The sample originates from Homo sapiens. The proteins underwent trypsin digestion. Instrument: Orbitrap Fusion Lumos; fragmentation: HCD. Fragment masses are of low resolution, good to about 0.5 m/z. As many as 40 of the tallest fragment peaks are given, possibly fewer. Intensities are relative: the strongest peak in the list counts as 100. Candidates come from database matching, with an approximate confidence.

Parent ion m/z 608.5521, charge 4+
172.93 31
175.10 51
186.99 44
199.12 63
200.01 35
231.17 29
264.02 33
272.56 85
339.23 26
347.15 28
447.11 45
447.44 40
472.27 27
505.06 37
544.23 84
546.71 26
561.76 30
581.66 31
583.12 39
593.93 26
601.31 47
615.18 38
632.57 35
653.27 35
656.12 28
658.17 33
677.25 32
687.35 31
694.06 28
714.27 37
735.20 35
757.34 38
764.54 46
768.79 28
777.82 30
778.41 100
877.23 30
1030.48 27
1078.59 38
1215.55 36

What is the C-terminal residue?
Arginine, written R.

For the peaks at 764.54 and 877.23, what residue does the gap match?
The observed gap, 112.69, agrees with the residue mass of leucine or isoleucine (L/I), 113.08.

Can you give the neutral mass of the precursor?
Evaluating 4 × (m/z − 1.00728) gives 2430.179 Da.

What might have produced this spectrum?
- DSRQQAAQAFIHNSLYGPGTNR (secure)

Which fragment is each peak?
175.10 [y1]; 447.11 [y4]; 544.23 [y5]; 601.31 [y6]; 764.54 [y7]; 877.23 [y8]; 1078.59 [y10]; 1215.55 [y11]; 615.18 [b5]; 757.34 [b7]; 677.25 [b12^2]; 777.82 [b14^2]; 768.79 [b14-H2O^2]; 656.12 [y12-H2O^2 or y12-NH3^2]

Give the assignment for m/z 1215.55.
Ion y11 is the peak at m/z 1215.55: the last 11 residues (HNSLYGPGTNR), charge 1+.

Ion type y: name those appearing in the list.
y1, y4, y5, y6, y7, y8, y10 and y11.

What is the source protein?
U3 small nucleolar RNA-associated protein NOL7 (NOL7, Q9UMY1), residues 184 to 205.

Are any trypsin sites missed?
1, on the C-terminal side of R3.